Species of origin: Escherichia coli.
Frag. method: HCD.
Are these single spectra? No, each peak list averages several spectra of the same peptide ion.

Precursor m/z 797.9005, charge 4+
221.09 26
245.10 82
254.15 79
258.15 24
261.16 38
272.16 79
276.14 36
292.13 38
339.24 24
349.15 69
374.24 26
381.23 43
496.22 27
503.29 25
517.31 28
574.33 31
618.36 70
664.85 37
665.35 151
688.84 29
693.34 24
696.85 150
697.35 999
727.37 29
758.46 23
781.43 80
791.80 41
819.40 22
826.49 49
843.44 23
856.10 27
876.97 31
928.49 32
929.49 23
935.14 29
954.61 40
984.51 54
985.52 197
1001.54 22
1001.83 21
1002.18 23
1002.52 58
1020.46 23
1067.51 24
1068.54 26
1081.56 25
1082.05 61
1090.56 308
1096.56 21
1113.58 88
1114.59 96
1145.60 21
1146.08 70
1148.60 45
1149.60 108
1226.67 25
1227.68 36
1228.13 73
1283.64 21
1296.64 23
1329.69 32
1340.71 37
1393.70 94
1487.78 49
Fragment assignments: 517.31 [y4], 618.36 [y5 +T], 781.43 [y6 +Y], 928.49 [y7 +F], 985.52 [y8 +G], 1113.58 [y9 +Q], 1226.67 [y10 +I], 1340.71 [y11 +N], 1487.78 [y12 +F], 876.97 [y14++ +HK], 984.51 [y16++ +SQ], 1090.56 [y18++ +PD], 727.37 [y18+++], 1228.13 [y20++ +FQ], 272.16 [b3 +LAS], 1096.56 [y9-NH3], 1081.56 [y18-H2O++], 1082.05 [y18-NH3++], 1146.08 [y19-NH3++], 1283.64 [y21-H2O++], 1393.70 [y23-H2O++], 254.15 [b3-H2O], 258.15 [internal SLG], 496.22 [internal QGFY], 693.34 [internal PDSQHK], 929.49 [y7 13C], 1114.59 [y9 13C], 1227.68 [y10 13C]
Assignment: LASLGYQ[Deamidated]FQPDSQHKFNIQGFYTQTLR
Certainty: good, 85%
Alternative assignments: LASLGYQFQ[Deamidated]PDSQHKFNIQGFYTQTLR [speculative, 10%]
The peaks do not settle the modification site.
Elemental formula: C146H214N38O43; Calculated mass: 3187.5727 Da; Share of listed intensity explained: 42%; Source protein: Fe(3+) dicitrate transport protein FecA (fecA, P13036); Location: 372-398